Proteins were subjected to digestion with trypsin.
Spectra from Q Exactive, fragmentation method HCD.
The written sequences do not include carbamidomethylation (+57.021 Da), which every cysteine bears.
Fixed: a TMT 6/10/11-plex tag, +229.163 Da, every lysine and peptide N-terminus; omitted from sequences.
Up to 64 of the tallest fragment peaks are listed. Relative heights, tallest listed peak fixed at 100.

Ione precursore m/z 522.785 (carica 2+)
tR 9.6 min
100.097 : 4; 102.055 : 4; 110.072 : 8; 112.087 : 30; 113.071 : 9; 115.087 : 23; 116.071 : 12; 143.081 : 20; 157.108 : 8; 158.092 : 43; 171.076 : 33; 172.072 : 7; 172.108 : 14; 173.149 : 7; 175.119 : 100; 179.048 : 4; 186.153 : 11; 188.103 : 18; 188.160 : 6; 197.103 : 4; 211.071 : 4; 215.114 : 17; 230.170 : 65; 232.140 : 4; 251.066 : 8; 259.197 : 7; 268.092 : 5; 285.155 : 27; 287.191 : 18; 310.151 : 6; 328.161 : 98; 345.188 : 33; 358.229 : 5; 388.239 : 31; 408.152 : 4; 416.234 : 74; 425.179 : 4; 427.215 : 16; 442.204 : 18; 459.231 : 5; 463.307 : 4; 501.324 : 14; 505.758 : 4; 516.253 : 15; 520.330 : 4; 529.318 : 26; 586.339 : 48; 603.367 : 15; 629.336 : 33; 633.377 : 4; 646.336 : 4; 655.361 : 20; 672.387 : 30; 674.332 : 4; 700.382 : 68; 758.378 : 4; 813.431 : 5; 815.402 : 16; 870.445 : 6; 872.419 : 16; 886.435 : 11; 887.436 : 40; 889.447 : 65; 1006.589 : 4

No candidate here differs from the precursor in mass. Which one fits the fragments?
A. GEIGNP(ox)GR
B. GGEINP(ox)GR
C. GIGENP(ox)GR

Pick A, GEIGNP(ox)GR.

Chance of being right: 90%
Peak assignments: 102.06 imm E, 112.09 imm R-NH3, 143.08 int(P(ox)G-CO), 157.11 y1-H2O+, 158.09 y1-NH3+, 171.08 int(P(ox)G), 172.07 int(GN), 175.12 y1+, 215.11 y2-NH3+, 230.17 cleaved tag, 232.14 y2+, 259.20 a1+, 285.16 int(IGN), 287.19 b1+, 328.16 y3-NH3+, 345.19 y3+, 388.24 a2+, 416.23 b2+, 442.20 y4-NH3+, 459.23 y4+, 501.32 a3+, 516.25 y5+, 529.32 b3+, 586.34 b4+, 629.34 y6+, 672.39 a5+, 700.38 b5+, 758.38 y7+, 813.43 b6+, 870.45 b7+